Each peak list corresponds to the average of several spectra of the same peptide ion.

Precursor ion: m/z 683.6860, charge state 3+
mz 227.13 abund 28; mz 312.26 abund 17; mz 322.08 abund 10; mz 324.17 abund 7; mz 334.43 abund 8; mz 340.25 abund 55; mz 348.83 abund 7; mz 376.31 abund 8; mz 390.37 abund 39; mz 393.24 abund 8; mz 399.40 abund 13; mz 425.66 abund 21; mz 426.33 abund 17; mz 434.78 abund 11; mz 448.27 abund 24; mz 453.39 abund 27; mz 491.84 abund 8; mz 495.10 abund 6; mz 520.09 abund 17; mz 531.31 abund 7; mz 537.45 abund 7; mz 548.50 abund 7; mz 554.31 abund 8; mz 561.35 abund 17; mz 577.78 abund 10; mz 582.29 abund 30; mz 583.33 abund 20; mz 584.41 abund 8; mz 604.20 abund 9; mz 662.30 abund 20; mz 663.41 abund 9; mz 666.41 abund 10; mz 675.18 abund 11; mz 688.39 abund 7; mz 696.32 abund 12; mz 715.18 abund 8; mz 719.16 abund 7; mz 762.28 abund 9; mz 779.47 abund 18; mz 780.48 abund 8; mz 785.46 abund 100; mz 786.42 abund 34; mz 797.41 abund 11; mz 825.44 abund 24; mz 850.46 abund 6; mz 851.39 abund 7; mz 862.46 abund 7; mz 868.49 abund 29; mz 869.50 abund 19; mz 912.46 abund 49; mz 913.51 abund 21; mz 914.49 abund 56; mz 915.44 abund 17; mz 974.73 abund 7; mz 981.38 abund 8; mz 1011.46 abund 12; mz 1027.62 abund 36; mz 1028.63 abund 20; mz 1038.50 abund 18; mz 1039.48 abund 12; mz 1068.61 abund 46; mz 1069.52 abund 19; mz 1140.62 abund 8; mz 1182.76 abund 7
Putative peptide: HM[Oxidation]LNALTALGVSYTLSADR [high, 99%]
Formula: C88H145N25O29S
Calculated monoisotopic mass: 2048.0361 Da
Intensity explained: 37%
Protein: 3-phosphoshikimate 1-carboxyvinyltransferase (aroA, P0A6D3)
Residues: 52-70
Order taken from the database: H1-L6, S16-R19
Fragment annotation:
b6²⁺	348.83
b7²⁺	399.40
b8²⁺	434.78
y4	448.27
b10²⁺	520.09
y5	561.35
y6	662.30
y6+i	663.41
b6	696.32
b7-H2O	779.47
b7-H2O+i	780.48
b7	797.41
y7	825.44
b8-H2O	850.46
b8-NH3	851.39
b8	868.49
b8+i	869.50
y8	912.46
y8+i	913.51
y9	1011.46
b10	1038.50
b10+i	1039.48
y10	1068.61
y10+i	1069.52

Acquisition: Species of origin: Escherichia coli. Spectra were acquired by HCD fragmentation. Low-resolution MS/MS; allow 0.5 m/z on fragment masses.